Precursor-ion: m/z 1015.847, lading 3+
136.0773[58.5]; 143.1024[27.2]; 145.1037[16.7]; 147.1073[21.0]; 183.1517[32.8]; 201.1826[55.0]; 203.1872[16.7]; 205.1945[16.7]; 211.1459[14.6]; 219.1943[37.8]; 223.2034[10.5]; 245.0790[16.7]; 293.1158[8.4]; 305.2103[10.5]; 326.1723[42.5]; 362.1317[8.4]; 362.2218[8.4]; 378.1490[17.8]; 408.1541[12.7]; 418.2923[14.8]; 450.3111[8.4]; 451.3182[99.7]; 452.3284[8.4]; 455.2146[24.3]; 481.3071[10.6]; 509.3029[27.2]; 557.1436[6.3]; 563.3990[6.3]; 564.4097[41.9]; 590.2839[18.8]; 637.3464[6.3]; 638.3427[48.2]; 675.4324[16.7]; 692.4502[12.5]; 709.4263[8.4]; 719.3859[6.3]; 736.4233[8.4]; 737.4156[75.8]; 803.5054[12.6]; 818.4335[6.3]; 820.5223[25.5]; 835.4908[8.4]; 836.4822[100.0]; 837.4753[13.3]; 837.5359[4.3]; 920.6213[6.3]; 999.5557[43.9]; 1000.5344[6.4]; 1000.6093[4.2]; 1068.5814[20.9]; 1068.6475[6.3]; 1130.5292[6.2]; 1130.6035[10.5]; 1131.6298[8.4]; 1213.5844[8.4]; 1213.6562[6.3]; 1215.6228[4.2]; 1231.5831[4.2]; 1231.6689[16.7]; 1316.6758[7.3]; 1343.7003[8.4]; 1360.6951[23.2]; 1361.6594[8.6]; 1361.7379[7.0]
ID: (+304.21)-GFEVVYMTEPIDEYC(+45.99)VQQLK(+304.21)
Match confidence: near certain
Other contenders: -
PTMs: an iTRAQ 8-plex tag on the N-terminus, methylthio (MMTS) blocking on C15 and an iTRAQ 8-plex tag on K20 | Formula: C123[13C]14H213N29[15N]2O40S3 | Monoisotopic mass: 3044.5159 Da | Neutral mass: 3044.519 Da
Peak labels: y1+ (451.3182) | y2+ (564.4097) | y3+ (692.4502) | y4+ (820.5223) | y6+ (1068.5814) | y7+ (1231.6689) | b2+ (509.3029) | b3+ (638.3427) | b4+ (737.4156) | b5+ (836.4822) | b6+ (999.5557) | b7+ (1130.6035) | b9+ (1360.6951) | y3-NH3+ (675.4324) | y4-NH3+ (803.5054) | a2+ (481.3071) | PI-CO internal (183.1517) | PI internal (211.1459) | DE internal (245.0790) | EY internal (293.1158) | PID internal (326.1723) | EPID internal (455.2146) | imm. Y (136.0773)

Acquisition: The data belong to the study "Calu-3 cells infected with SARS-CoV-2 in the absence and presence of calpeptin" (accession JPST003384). Species: Homo sapiens. Experimental condition: strain: Calu-3; material: cells. Digested with trypsin. Spectra were acquired on TripleTOF 5600.